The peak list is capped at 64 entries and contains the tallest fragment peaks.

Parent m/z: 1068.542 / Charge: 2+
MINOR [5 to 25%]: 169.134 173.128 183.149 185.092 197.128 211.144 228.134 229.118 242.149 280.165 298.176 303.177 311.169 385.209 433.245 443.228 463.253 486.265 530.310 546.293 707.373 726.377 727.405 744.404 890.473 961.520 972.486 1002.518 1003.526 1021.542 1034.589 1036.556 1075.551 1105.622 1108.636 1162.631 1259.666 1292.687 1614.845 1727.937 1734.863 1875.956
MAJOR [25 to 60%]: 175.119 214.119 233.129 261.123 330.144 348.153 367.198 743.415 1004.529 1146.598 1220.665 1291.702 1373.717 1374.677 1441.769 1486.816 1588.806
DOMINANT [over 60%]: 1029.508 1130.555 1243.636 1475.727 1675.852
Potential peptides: {"YPSISLTMLTGNDNVNLQR": "high"}
PTMs: none | Theoretical neutral mass: 2135.0681 Da | Bond coverage: 13 of 18 | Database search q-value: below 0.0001 | Measured neutral mass: 2135.069 Da | Residues whose order the peaks leave open: Y1-P2, N12-D13, N14-L17
What each peak is: 175.12: y1, 185.09: int. PS, 214.12: int. NV, 228.13: int. NL, 233.13: a2, 242.15: int. LQ, 261.12: b2, 280.17: int. PSI-H2O, 298.18: int. PSI, 303.18: y2, 330.14: b3-H2O, 348.15: b3, 385.21: int. PSIS, 443.23: b4-H2O, 743.42: y6, 972.49: y8, 1029.51: y9, 1130.56: y10, 1243.64: y11, 1374.68: y12, 1475.73: y13, 1588.81: y14, 1675.85: y15, 1875.96: y17

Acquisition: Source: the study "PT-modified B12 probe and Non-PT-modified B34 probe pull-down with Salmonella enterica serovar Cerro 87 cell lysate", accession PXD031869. The analysed material came from Salmonella enterica subsp. enterica serovar Cerro. Streptavidin bead pull-down with biotinylated DNA probes, SDS-PAGE, in-gel trypsin digestion, Strata X desalting, nano-LC C18 (44 min gradient), Q Exactive HCD MS/MS, Mascot search. The sample: strain: Cerro 87; material: cell lysate pull-down; medium: LB; treatment: PT-modified DNA probe B12 pull-down. Protease: trypsin. Instrument of acquisition: Q Exactive.